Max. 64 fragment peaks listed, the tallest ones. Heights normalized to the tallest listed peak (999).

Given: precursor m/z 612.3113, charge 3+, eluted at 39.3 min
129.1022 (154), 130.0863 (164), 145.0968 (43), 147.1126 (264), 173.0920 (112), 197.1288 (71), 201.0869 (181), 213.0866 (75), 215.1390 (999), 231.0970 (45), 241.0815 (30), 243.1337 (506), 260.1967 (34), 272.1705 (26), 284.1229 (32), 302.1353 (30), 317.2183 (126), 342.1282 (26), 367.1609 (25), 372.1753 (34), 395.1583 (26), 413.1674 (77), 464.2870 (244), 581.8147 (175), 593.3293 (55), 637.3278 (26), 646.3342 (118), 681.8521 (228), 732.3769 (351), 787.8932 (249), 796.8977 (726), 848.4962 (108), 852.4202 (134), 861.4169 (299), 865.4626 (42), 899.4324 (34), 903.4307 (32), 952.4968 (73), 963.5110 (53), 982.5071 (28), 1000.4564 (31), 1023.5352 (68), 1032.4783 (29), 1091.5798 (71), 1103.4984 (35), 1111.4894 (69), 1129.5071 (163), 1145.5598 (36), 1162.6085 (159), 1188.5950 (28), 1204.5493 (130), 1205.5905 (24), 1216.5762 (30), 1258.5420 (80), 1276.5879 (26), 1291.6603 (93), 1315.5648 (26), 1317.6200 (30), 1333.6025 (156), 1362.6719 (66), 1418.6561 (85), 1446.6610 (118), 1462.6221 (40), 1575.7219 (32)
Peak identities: 215.1390 a(2) | 796.8977 y(14)++ | 243.1337 b(2) | 732.3769 y(13)++ | 861.4169 y(15)++ | 147.1126 y(1) | 787.8932 y(14)-H2O++ | 464.2870 y(4) | 681.8521 y(12)++ | 201.0869 int(AE) | 581.8147 y(10)++ | 130.0863 y(1)-NH3 | 1162.6085 y(10) | 129.1022 y(1)-H2O | 852.4202 y(15)-H2O++ | 317.2183 y(3) | 646.3342 y(11)++ | 173.0920 int(TA) | 848.4962 y(7) | 1291.6603 y(11) | 213.0866 int(ET-H2O) | 1091.5798 y(9) | 593.3293 y(5) | 231.0970 int(ET) | 145.0968 int(TA-CO) | 260.1967 y(2) | 372.1753 b(3) | 1575.7219 b(14) | 284.1229 int(ETA-H2O) | 302.1353 int(ETA) | 637.3278 y(11)-H2O++
Peptide matches:
#1 LEETAEAQDRVEFGIK, very strong, 99%
Formula: C79H127N21O29; Calculated mass: 1833.9109 Da; Matched intensity: 76%; Bond coverage: 13 of 15; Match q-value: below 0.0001; Protein: Uncharacterized protein (SMACR_00333, A0A8S9A896); Residues: 371-386

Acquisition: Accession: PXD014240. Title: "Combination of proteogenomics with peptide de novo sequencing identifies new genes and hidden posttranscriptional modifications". The sample was sourced from Sordaria macrospora. Peptides were produced with trypsin as the protease.